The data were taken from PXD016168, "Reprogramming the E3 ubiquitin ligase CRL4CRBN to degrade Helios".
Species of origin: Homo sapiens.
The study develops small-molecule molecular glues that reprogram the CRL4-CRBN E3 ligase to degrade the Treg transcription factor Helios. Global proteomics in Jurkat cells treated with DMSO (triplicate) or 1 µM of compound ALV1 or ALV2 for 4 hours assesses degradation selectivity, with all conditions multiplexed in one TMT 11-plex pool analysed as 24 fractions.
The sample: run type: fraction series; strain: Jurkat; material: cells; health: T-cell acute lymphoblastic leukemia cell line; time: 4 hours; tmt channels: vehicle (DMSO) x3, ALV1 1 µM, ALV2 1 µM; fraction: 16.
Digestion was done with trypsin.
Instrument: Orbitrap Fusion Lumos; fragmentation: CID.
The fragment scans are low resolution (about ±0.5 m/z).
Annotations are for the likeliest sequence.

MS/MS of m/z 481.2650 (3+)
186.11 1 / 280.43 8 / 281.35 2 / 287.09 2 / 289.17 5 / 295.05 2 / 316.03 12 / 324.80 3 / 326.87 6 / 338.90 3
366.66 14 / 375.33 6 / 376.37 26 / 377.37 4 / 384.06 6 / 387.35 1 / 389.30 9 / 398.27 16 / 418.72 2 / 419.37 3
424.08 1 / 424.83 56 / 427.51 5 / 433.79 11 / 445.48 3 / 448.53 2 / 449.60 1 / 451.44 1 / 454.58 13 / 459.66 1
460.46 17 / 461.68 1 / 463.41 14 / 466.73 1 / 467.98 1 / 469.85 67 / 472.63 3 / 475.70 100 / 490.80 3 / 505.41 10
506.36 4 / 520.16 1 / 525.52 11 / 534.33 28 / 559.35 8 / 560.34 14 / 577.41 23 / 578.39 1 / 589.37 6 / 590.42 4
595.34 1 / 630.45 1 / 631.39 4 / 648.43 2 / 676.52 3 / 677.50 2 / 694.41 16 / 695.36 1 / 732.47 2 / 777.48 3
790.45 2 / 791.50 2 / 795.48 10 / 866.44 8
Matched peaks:
mz,ion
376.37,y(1)
505.41,y(2)
326.87,y(3)^2
427.51,y(5)^2
589.37,b(3)
676.52,b(4)
338.90,b(4)^2
460.46,b(6)-H2O^2
475.70,prec-H2O^3
506.36,y(2) isotope
Leading candidate: [+229.1629]-M[+15.9949]VLSNM[+15.9949]EK[+229.1629] [99%]
PTMs: a TMT 6/10/11-plex tag on the N-terminus, oxidation on M1, oxidation on M6 and a TMT 6/10/11-plex tag on K8; Molecular formula: C55[13C]8H110N12[15N]2O19S2; Theoretical neutral mass: 1440.7722 Da; Precursor error: +0.7 ppm; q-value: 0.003; Protein's organism: Homo sapiens; Measured neutral mass: 1440.773 Da